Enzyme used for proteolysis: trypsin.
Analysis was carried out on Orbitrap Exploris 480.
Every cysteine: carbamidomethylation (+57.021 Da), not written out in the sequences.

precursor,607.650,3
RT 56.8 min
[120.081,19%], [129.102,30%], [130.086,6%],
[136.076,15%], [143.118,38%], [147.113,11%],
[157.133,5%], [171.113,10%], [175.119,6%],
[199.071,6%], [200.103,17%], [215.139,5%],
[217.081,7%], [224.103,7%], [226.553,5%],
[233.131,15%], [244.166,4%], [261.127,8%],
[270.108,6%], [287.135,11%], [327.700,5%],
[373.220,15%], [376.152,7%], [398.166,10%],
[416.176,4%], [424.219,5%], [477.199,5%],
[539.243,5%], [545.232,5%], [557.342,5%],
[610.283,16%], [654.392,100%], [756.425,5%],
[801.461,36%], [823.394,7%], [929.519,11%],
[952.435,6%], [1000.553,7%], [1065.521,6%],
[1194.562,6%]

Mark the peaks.
| m/z | ion |
|---|---|
| 143.12 | a2 |
| 129.10 | y1-H2O |
| 610.28 | y5 |
| 136.08 | Y immonium |
| 147.11 | y1 |
| 171.11 | b2 |
| 823.39 | y7 |
| 952.44 | y8 |
| 130.09 | y1-NH3 |
| 1194.56 | y10 |
| 1065.52 | y9 |
| 539.24 | y4 |
| 424.22 | y3 |
| 756.43 | b7 |

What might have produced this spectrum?
GIITNKEIENVADNYK 0.99